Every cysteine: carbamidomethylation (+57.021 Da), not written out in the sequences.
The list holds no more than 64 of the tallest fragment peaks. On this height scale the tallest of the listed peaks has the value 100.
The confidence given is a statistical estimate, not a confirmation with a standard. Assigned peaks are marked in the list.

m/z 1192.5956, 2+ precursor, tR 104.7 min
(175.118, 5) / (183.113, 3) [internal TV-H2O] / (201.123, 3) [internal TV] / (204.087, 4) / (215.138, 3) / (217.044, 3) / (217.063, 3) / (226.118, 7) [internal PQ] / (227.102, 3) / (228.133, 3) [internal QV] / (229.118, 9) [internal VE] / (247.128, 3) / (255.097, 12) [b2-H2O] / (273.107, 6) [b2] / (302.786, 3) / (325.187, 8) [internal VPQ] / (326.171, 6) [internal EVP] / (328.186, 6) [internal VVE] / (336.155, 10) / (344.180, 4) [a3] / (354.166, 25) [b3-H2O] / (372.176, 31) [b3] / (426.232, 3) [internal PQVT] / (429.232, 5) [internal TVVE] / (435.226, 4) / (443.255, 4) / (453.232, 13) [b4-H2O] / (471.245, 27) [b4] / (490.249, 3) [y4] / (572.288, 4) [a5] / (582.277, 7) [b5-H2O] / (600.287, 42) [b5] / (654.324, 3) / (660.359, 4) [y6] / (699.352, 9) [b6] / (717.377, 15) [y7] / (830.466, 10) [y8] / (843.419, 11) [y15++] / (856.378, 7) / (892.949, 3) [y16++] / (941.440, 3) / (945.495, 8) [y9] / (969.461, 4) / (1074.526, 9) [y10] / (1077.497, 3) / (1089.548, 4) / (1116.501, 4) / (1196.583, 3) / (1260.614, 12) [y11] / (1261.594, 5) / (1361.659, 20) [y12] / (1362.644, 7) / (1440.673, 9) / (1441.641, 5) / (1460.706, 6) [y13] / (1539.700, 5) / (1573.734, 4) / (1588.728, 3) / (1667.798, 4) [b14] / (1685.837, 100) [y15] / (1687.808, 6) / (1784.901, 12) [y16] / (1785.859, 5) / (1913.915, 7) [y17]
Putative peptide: (+42.01)-ETVVEVPQVTWEDIGGLEDVK - probable
Molecular formula: C106H166N24O38
Monoisotopic mass: 2383.1795 Da
Precursor mass error: -1.2 ppm
Intensity explained: 79%
Bond coverage: 14 of 20
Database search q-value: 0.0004
Protein's organism: Mus musculus
Measured neutral mass: 2383.177 Da

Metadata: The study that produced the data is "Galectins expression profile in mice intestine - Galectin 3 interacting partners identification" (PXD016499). Sample source (organism): Mus musculus. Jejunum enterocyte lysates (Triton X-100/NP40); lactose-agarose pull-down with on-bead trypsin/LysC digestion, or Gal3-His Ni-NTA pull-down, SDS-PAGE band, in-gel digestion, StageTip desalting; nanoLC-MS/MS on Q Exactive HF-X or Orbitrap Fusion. The sample: strain: C57BL/6; material: jejunum enterocytes. For digestion, trypsin was used. Tandem mass spectra were obtained by HCD.